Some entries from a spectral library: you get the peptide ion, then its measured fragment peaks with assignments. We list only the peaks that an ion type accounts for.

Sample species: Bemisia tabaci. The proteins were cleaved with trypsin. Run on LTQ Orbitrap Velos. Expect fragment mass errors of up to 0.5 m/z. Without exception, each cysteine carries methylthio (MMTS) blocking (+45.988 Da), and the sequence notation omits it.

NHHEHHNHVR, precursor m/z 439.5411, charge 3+
m/z 175.07 intensiteit 6.86 y1
m/z 252.14 intensiteit 21.72 b2
m/z 331.99 intensiteit 29.03 y5^2
m/z 397.07 intensiteit 14.87 b6^2
m/z 400.58 intensiteit 49.75 y6^2
m/z 525.18 intensiteit 19.05 y4
m/z 533.37 intensiteit 100.00 y8^2
Match probability: 0.99

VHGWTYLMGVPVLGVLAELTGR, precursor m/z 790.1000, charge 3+
m/z 446.47 intensiteit 9.30 y4
m/z 557.20 intensiteit 6.43 y5-H2O
m/z 572.98 intensiteit 10.97 b10^2
m/z 575.28 intensiteit 13.48 y5
m/z 576.27 intensiteit 6.24 y5 13C
m/z 613.11 intensiteit 37.08 y12^2
m/z 646.43 intensiteit 25.15 y6
m/z 647.40 intensiteit 9.25 y6 13C
m/z 727.73 intensiteit 24.63 b13^2
m/z 756.24 intensiteit 17.18 b14^2 or y15^2
m/z 759.48 intensiteit 17.00 y7
m/z 805.48 intensiteit 4.56 b15^2
m/z 858.48 intensiteit 6.13 y8
m/z 862.32 intensiteit 36.55 b16^2
m/z 897.57 intensiteit 29.69 b17^2 or y9-H2O
m/z 915.49 intensiteit 25.73 y9
m/z 916.58 intensiteit 10.89 y9 13C
m/z 961.91 intensiteit 9.50 b18^2
m/z 1010.67 intensiteit 5.40 y10-H2O
m/z 1018.74 intensiteit 35.89 b19^2
m/z 1045.46 intensiteit 7.54 b9
m/z 1046.51 intensiteit 6.26 b9 13C
m/z 1069.26 intensiteit 100.00 b20^2
m/z 1098.03 intensiteit 11.82 b21^2
m/z 1144.45 intensiteit 23.50 b10
m/z 1145.53 intensiteit 15.94 b10 13C
m/z 1224.57 intensiteit 19.67 y12
m/z 1225.65 intensiteit 12.83 y12 13C
Match probability: 0.99

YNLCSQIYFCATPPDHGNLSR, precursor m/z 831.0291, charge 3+
m/z 278.17 intensiteit 8.06 b2
m/z 496.91 intensiteit 26.64 y9^2
m/z 547.46 intensiteit 6.29 y10^2
m/z 657.53 intensiteit 10.81 y12^2
m/z 730.99 intensiteit 12.54 y13^2
m/z 812.48 intensiteit 45.14 y14^2
m/z 868.76 intensiteit 17.29 y15^2
m/z 932.74 intensiteit 11.23 y16^2
m/z 976.59 intensiteit 46.66 y17^2
m/z 992.45 intensiteit 18.54 y9
m/z 993.35 intensiteit 7.60 y9 13C
m/z 1001.93 intensiteit 12.08 b17^2
m/z 1042.13 intensiteit 13.21 y18-H2O^2
m/z 1051.09 intensiteit 100.00 y18^2
m/z 1107.59 intensiteit 80.81 y19^2
Match probability: 0.99

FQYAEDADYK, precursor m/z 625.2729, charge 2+
m/z 259.22 intensiteit 5.26 b2-NH3
m/z 276.30 intensiteit 25.51 b2
m/z 425.40 intensiteit 2.27 y3
m/z 439.32 intensiteit 8.07 b3
m/z 440.39 intensiteit 1.43 b3 13C
m/z 496.27 intensiteit 3.31 y4
m/z 509.93 intensiteit 8.59 b4
m/z 615.99 intensiteit 57.13 prec-H2O^2
m/z 740.28 intensiteit 10.68 y6
m/z 741.37 intensiteit 2.15 y6 13C
m/z 811.28 intensiteit 25.66 y7
m/z 812.31 intensiteit 7.88 y7 13C
m/z 940.21 intensiteit 7.54 b8
m/z 941.35 intensiteit 2.17 b8 13C
m/z 974.30 intensiteit 100.00 y8
m/z 975.29 intensiteit 41.58 y8 13C
m/z 1103.35 intensiteit 2.44 b9
Match probability: 0.99

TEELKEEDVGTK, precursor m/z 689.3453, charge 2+
m/z 231.15 intensiteit 13.88 b2
m/z 248.32 intensiteit 4.89 y2
m/z 305.42 intensiteit 13.79 y3
m/z 360.41 intensiteit 30.76 b3
m/z 404.45 intensiteit 100.00 y4
m/z 405.46 intensiteit 14.60 y4 13C
m/z 445.29 intensiteit 7.01 a4
m/z 455.33 intensiteit 7.86 b4-H2O
m/z 473.28 intensiteit 15.25 b4
m/z 509.90 intensiteit 13.26 y9^2
m/z 519.24 intensiteit 12.27 y5
m/z 573.36 intensiteit 6.15 a5
m/z 574.22 intensiteit 30.10 y10^2
m/z 630.34 intensiteit 5.30 y6-H2O
m/z 639.03 intensiteit 8.67 y11^2
m/z 648.32 intensiteit 25.37 y6
m/z 649.36 intensiteit 7.56 y6 13C
m/z 680.12 intensiteit 56.40 prec-H2O^2
m/z 730.42 intensiteit 14.72 b6
m/z 731.34 intensiteit 5.48 b6 13C
m/z 759.39 intensiteit 12.09 y7-H2O
m/z 777.29 intensiteit 77.69 y7
m/z 778.32 intensiteit 25.61 y7 13C
m/z 859.39 intensiteit 8.59 b7
m/z 860.41 intensiteit 4.76 b7 13C
m/z 887.42 intensiteit 6.02 y8-H2O
m/z 905.36 intensiteit 58.74 y8
m/z 906.36 intensiteit 18.26 y8 13C
m/z 956.37 intensiteit 5.69 b8-H2O
m/z 974.32 intensiteit 95.85 b8
m/z 975.30 intensiteit 34.89 b8 13C
m/z 1018.38 intensiteit 32.32 y9
m/z 1019.37 intensiteit 13.02 y9 13C
m/z 1073.31 intensiteit 9.38 b9
m/z 1147.41 intensiteit 17.11 y10
m/z 1148.51 intensiteit 8.23 y10 13C
m/z 1231.42 intensiteit 8.04 b11
Match probability: 0.90